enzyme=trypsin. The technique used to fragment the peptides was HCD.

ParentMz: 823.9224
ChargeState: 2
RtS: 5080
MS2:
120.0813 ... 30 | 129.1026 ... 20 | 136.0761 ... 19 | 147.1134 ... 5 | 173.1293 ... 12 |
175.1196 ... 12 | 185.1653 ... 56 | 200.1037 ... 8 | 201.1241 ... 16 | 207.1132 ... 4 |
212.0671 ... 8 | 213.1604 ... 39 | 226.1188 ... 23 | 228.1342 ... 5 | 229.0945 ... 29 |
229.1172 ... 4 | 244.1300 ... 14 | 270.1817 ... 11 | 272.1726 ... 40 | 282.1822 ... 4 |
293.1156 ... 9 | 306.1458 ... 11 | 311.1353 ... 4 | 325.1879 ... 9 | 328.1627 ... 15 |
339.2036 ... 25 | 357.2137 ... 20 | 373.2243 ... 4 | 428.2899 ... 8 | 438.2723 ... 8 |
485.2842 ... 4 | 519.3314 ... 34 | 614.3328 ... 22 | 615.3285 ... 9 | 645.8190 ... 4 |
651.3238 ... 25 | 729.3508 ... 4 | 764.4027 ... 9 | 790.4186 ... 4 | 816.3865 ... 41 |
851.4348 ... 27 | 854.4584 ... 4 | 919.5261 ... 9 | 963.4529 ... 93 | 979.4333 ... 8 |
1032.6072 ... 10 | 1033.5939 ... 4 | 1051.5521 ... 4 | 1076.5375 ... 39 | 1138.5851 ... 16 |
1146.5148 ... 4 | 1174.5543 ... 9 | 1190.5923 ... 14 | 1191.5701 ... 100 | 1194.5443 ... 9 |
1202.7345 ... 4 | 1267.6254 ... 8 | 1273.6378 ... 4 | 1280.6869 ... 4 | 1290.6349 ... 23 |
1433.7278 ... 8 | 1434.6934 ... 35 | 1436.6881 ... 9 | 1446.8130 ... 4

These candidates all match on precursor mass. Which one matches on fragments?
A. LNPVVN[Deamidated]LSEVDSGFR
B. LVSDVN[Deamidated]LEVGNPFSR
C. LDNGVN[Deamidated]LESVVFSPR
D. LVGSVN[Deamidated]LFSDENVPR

Answer: D, LVGSVN[Deamidated]LFSDENVPR.

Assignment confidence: firm
Peak assignments: 120.0813 F immonium; 175.1196 y1; 185.1653 a2; 201.1241 N[Deamidated]L-CO internal; 213.1604 b2; 226.1188 VGS-H2O internal; 229.1172 N[Deamidated]L internal; 244.1300 VGS internal; 270.1817 b3; 272.1726 y2; 339.2036 b4-H2O; 357.2137 b4; 438.2723 b5-H2O; 485.2842 y4; 614.3328 y5; 645.8190 y11^2+; 729.3508 y6; 816.3865 y7; 963.4529 y8; 1076.5375 y9; 1191.5701 y10; 1290.6349 y11; 1434.6934 y13